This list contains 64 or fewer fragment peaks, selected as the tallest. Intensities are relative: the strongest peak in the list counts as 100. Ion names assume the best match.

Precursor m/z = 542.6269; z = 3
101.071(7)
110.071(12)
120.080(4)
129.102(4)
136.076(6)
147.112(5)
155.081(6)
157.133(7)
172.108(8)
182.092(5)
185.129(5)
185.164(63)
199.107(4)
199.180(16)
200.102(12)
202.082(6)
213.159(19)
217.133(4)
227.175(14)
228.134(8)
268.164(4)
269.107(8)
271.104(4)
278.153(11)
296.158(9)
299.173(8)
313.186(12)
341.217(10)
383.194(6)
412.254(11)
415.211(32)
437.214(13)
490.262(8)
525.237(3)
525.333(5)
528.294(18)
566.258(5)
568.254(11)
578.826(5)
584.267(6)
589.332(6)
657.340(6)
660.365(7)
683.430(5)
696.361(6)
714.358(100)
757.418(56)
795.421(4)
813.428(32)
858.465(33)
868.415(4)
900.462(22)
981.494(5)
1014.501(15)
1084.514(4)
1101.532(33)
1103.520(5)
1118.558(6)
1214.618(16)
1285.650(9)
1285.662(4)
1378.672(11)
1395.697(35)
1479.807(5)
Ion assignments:
- y1, 147.112
- y2, 278.153
- y3, 415.211
- y4, 528.294
- y5, 657.340
- y6, 714.358
- y7, 813.428
- y8, 900.462
- y9, 1014.501
- y10, 1101.532
- y11, 1214.618
- y12, 1285.662
- b2, 213.159
- b3, 341.217
- b4, 412.254
- b5, 525.333
- y1-H2O, 129.102
- y10-NH3, 1084.514
- y13-H2O, 1395.697
- a2, 185.164
- internal AL-CO, 157.133
- internal QA-CO, 172.108
- internal AL, 185.129
- internal QA, 200.102
- internal SN, 202.082
- internal VQ, 228.134
- internal HM, 269.107
- internal VQA, 299.173
- internal QAL, 313.186
- internal GEIH, 437.214
- Imm-Q, 101.071
- Imm-H, 110.071
Leading candidate: IVQALSNSVGEIHMK
Reliability: 0.99
Mods: none; Share of listed intensity explained: 66%; Backbone bonds with an ion: 13 of 14; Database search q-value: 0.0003; Precursor neutral mass: 1624.859 Da; Residues the ladder does not order: I1-V2

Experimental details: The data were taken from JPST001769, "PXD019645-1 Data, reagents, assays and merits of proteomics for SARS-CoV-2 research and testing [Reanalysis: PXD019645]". Enzymatic digestion was performed using trypsin. Run on Orbitrap Fusion Lumos.